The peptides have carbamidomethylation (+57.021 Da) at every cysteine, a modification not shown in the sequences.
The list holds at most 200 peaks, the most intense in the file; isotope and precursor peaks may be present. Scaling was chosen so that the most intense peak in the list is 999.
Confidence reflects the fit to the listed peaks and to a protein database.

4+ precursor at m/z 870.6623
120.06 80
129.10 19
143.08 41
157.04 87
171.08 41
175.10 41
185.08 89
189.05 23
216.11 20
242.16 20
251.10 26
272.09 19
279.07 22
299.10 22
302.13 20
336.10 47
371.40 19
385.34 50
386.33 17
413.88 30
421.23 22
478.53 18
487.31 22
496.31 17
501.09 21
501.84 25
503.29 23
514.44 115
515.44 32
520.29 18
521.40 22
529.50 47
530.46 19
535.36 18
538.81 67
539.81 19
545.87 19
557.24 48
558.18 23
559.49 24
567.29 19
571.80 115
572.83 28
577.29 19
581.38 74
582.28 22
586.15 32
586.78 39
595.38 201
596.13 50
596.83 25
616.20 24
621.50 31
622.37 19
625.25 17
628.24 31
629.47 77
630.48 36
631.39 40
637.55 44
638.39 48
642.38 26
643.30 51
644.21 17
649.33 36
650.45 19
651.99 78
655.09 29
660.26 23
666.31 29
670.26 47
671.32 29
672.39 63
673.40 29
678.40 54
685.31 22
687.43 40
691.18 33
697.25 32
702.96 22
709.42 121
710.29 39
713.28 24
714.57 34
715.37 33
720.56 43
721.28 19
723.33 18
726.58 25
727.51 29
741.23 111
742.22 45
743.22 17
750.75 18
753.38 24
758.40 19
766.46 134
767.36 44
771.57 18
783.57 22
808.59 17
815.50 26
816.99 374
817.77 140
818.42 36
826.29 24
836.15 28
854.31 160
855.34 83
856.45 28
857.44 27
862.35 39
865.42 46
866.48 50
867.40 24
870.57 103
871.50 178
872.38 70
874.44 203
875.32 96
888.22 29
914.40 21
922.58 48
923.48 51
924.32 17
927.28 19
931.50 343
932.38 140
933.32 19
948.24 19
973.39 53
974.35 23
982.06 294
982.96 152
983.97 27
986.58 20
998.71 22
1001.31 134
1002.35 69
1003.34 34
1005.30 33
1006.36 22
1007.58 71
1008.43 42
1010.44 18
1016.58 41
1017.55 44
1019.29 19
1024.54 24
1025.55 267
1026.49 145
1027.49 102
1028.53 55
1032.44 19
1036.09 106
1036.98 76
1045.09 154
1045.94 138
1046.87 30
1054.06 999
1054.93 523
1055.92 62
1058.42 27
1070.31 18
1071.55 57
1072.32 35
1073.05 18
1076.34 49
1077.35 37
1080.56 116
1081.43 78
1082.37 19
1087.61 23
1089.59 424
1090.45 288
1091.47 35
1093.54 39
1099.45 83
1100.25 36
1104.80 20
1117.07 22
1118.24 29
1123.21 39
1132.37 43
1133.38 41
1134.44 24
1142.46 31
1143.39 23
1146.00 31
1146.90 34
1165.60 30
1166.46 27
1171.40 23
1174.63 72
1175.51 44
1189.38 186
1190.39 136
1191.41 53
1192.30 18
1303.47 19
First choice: IASSSSHAIFMGLAGSTNDTNCDDASVQTRPLR
Reliability: 99%
Also possible: none found
Mods: only the fixed ones; Molecular formula: C142H231N45O53S2; Mass error: -0.1 ppm; Bonds covered: 18 of 32; Protein: RNA-binding protein spenito (nito, Q7KMJ6); Protein positions: 693-725; Observed mass: 3478.620 Da; Order not fixed by the main ion series: I1-A2, S3-H7, C22-D23, A25-R33
Peak labels:
120.06	imm(F)
157.04	a(2) or y(1)-H2O
185.08	b(2)
514.44	y(9)++
571.80	y(10)++
595.38	b(12)++
670.26	b(7)
709.42	y(12)++
741.23	b(8)
742.22	b(8) M+1
766.46	y(13)++
816.99	y(14)++
854.31	b(9)
855.34	b(9) M+1
874.44	y(15)++
931.50	y(16)++
982.06	y(17)++
1001.31	b(10)
1002.35	b(10) M+1
1025.55	y(18)++
1054.06	y(19)++
1080.56	y(20)-H2O++
1089.59	y(20)++
1099.45	y(31)+++
1132.37	b(11)
1142.46	y(10)
1143.39	y(10) M+1
1189.38	b(12)
1190.39	b(12) M+1

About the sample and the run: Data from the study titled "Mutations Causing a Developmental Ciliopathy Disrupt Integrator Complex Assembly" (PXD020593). The study covers Drosophila melanogaster and Homo sapiens. Experimental condition: strain: S2. The protein sample was treated with trypsin for digestion. The spectra were recorded on Orbitrap Fusion. Fragment masses are of low resolution, good to about 0.5 m/z.